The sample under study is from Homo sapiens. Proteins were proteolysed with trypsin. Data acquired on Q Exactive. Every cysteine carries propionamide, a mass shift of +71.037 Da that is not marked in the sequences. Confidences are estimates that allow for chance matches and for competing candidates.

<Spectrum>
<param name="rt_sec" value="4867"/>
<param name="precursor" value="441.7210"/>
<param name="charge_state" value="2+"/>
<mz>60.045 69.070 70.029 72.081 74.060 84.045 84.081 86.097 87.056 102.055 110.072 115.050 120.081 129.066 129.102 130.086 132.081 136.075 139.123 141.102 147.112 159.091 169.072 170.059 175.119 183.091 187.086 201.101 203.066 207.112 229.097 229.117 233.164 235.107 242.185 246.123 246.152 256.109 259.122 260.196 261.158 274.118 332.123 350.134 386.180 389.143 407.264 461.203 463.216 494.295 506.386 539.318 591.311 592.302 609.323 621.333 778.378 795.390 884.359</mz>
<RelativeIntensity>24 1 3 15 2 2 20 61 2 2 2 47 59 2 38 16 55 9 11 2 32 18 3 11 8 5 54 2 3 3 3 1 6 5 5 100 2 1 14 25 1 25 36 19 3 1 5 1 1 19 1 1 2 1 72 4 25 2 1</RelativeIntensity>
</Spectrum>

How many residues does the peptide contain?
7 residues in total.

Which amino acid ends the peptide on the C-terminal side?
Lysine, K.

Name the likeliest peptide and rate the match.
1) SWDSFLK [99%]

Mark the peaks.
60.045 [a1], 84.081 [imm K-NH3], 86.097 [imm L/I], 120.081 [imm F], 129.102 [y1-H2O], 130.086 [y1-NH3], 147.112 [y1], 159.091 [imm W], 203.066 [int DS], 207.112 [int SF-CO], 233.164 [int FL-CO], 235.107 [int SF], 242.185 [y2-H2O], 246.123 [a2], 256.109 [b2-H2O], 260.196 [y2], 261.158 [int FL], 274.118 [b2], 332.123 [int DSF-H2O], 350.134 [int DSF], 389.143 [b3], 407.264 [y3], 463.216 [int DSFL], 494.295 [y4], 591.311 [y5-H2O], 609.323 [y5], 778.378 [y6-NH3]

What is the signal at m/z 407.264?
m/z 407.264 represents y3, namely the last 3 residues (FLK), charge 1+.

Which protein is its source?
Guanine nucleotide-binding protein G(I)/G(S)/G(T) subunit beta-2 (GNB2, P62879), residues 331 to 337; number of other genes with the same peptide: 2.

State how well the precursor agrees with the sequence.
theoretical_mz=441.7214; error=-1.0 ppm.

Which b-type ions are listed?
b2 and b3.